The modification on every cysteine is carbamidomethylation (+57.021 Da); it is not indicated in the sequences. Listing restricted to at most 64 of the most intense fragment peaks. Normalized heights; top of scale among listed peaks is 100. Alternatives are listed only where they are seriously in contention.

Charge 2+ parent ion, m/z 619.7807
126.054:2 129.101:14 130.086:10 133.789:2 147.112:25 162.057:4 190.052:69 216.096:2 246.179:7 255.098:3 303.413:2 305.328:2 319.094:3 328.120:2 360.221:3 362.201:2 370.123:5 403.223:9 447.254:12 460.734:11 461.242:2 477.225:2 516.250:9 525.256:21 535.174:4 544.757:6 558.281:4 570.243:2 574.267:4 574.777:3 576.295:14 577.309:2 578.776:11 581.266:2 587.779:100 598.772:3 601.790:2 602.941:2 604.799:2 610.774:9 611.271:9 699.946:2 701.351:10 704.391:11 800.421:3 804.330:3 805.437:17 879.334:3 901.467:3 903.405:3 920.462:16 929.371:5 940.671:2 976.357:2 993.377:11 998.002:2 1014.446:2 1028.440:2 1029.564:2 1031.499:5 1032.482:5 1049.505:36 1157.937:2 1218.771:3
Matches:
  (+42.01)-M(+15.99)EDTKESNVK (secure)
Mods: acetylation on the N-terminus and oxidation on M1; Chemical formula: C49H83N13O22S; Theoretical neutral mass: 1237.5496 Da; Precursor mass error: -2.2 ppm; Bond coverage: 9 of 9; Species: Homo sapiens; Measured neutral mass: 1237.547 Da; Stretches of unproven order: none
Peak identities:
129.101: y_1-H2O
130.086: y_1-NH3
147.112: y_1
162.057: a_1
190.052: b_1
246.179: y_2
255.098: b_2-CH4SO
319.094: b_2
360.221: y_3
370.123: b_3-CH4SO
403.223: y_7++
447.254: y_4
460.734: y_8++
516.250: y_9-H2O++
525.256: y_9++
558.281: y_5-H2O
576.295: y_5
587.779: prec-CH4SO++
610.774: prec-H2O++
611.271: prec-NH3++
704.391: y_6
805.437: y_7
879.334: b_7
920.462: y_8
976.357: b_8-NH3
993.377: b_8
1031.499: y_9-H2O
1032.482: y_9-NH3
1049.505: y_9

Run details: The sample analysed here came from Homo sapiens. Protein cleavage by trypsin. The fragmentation method was HCD.